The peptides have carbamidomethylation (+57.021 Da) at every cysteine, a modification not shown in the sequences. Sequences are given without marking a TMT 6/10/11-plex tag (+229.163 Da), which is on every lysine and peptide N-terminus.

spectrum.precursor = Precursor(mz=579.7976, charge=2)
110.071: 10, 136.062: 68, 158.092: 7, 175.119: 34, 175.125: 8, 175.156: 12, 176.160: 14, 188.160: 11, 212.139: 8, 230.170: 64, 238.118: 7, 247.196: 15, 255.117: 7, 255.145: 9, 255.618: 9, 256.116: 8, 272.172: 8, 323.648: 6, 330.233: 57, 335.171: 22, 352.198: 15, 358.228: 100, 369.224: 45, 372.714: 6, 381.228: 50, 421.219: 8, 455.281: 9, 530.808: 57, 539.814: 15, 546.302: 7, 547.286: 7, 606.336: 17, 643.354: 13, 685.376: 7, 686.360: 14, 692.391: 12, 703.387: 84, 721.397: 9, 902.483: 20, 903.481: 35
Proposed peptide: QPPAS[+79.9663]PPR, secure
Formula: C45[13C]4H81N13[15N]O16P
Precursor error: +0.8 ppm
Intensity explained: 55%
Cleavages seen: 5 of 7
Organism: Homo sapiens
Observed mass: 1157.581 Da
Stretches of unproven order: P3-S5
Fragment assignments: 175.119 [y1 +R]; 272.172 [y2 +P]; 369.224 [y3 +P]; 358.228 [b1 +Q]; 455.281 [b2 +P]; 158.092 [y1-NH3]; 255.145 [y2-NH3]; 352.198 [y3-NH3]; 703.387 [y7-H3PO4]; 692.391 [b5-H3PO4]; 330.233 [a1]; 530.808 [precursor-H3PO4^2]; 230.170 [intact tag]

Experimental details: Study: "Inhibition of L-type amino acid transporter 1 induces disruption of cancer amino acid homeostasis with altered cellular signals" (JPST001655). Source species: Homo sapiens. Digestion protease: trypsin. Measured on Q Exactive.